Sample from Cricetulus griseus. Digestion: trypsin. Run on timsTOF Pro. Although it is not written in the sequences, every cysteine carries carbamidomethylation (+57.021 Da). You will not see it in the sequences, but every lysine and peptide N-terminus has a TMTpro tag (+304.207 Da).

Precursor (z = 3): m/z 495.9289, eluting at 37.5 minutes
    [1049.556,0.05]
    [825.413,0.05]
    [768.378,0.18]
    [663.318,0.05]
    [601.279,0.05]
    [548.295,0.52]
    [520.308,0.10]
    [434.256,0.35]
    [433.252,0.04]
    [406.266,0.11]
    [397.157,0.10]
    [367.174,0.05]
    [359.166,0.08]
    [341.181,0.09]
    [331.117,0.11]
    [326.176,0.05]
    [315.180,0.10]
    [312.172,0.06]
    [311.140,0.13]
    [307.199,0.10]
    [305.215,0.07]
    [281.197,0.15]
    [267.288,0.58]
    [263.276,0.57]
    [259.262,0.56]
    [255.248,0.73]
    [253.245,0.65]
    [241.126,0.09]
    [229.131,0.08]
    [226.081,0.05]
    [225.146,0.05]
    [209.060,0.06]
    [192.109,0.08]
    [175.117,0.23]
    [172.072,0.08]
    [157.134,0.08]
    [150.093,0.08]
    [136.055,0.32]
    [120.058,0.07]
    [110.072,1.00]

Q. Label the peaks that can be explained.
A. 175.117 [y1 +R] | 312.172 [y2 +H] | 768.378 [y6] | 434.256 [b1 +E] | 548.295 [b2 +N] | 406.266 [a1] | 520.308 [a2] | 110.072 [imm H]

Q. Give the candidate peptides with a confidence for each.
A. ENLGNENVHR (98%)